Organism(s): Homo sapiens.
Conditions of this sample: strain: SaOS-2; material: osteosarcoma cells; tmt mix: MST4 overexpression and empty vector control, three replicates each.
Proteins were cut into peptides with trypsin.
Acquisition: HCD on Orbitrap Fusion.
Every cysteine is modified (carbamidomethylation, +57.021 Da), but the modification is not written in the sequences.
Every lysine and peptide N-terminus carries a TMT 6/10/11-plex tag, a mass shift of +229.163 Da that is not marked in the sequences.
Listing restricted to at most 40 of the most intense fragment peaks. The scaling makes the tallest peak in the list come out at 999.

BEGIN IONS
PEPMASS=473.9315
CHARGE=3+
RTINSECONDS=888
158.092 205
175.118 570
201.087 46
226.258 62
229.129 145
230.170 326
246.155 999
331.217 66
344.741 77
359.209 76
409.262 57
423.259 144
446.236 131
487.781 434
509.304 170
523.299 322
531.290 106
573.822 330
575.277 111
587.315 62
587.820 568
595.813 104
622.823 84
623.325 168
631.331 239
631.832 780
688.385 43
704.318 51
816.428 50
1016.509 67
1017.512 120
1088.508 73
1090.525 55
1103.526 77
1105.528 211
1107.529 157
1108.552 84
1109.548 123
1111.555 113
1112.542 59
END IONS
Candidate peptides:
* EKEEAEAR (prob. 0.99)
Modified residues: only the fixed ones; Molecular formula: C54[13C]8H104N14[15N]2O21; Calculated monoisotopic mass: 1418.7771 Da; Precursor error: -3.1 ppm; Share of listed intensity explained: 56%; Bond coverage: 7 of 7; Source protein: DnaJ homolog subfamily C member 2 (DNAJC2, Q99543); Residues: 425-432; Order taken from the database: none
Ions assigned: 158.092 (y1-NH3) | 175.118 (y1) | 201.087 (EA internal) | 229.129 (y2-NH3) | 230.170 (tag ion) | 246.155 (y2) | 331.217 (a1) | 359.209 (b1) | 423.259 (b3++) | 446.236 (y4) | 487.781 (b4++) | 523.299 (b5++) | 531.290 (y7++) | 575.277 (y5) | 587.820 (b6++) | 704.318 (y6)